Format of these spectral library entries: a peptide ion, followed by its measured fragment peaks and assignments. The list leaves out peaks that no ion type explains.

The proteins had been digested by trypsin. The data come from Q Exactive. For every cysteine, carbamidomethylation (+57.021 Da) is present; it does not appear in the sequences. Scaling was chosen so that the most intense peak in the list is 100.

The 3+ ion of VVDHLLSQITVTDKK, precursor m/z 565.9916
129.103=75 (y1-H2O),
130.087=12 (y1-NH3),
147.113=37 (y1),
171.150=38 (a2),
275.209=50 (y2),
451.235=12 (b4),
491.293=45 (y4),
536.325=8 (a5),
545.308=10 (b10-NH3^2),
564.321=30 (b5),
572.336=11 (y5-H2O),
590.357=54 (y5),
677.401=37 (b6),
691.403=100 (y6),
746.423=11 (b7-H2O),
764.443=14 (b7),
804.489=33 (y7),
874.481=32 (b8-H2O),
892.491=56 (b8),
1019.573=10 (y9)
Confidence: near certain, 99%

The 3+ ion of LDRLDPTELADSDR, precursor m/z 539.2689
157.135=5 (int. LA-CO),
175.120=30 (y1),
185.130=6 (int. LA),
201.125=6 (a2),
229.120=6 (b2),
273.121=5 (y2-NH3),
307.172=6 (b5^2),
377.180=47 (y3),
385.221=8 (b3),
397.214=12 (b7-H2O^2),
406.224=6 (b7^2),
461.738=21 (b8-H2O^2),
470.742=14 (b8^2),
492.207=63 (y4),
500.249=7 (int. DRLD),
563.245=100 (y5),
595.330=5 (b5-H2O),
613.334=67 (b5),
676.330=52 (y6),
710.388=9 (b6),
787.365=8 (y7-H2O),
793.425=18 (b7-H2O),
805.372=25 (y7),
811.437=13 (b7),
906.426=5 (y8),
922.471=5 (b8-H2O),
940.479=68 (b8),
1053.569=6 (b9)
Confidence: near certain, 99%

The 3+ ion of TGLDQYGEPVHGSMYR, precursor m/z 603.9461
131.082=12 (a2),
136.075=12 (Y immonium),
159.076=41 (b2),
175.119=17 (y1),
272.161=20 (b3),
375.673=54 (y6^2),
387.190=17 (b4),
473.734=79 (y8^2),
529.250=21 (y9-H2O^2),
566.767=47 (y10^2),
613.279=60 (y5),
648.298=72 (y11^2),
703.326=14 (y12-H2O^2),
703.817=44 (y12-NH3^2),
750.338=63 (y6),
769.841=44 (y13^2),
946.461=100 (y8),
1132.517=23 (y10),
1295.583=12 (y11)
Confidence: near certain, 99%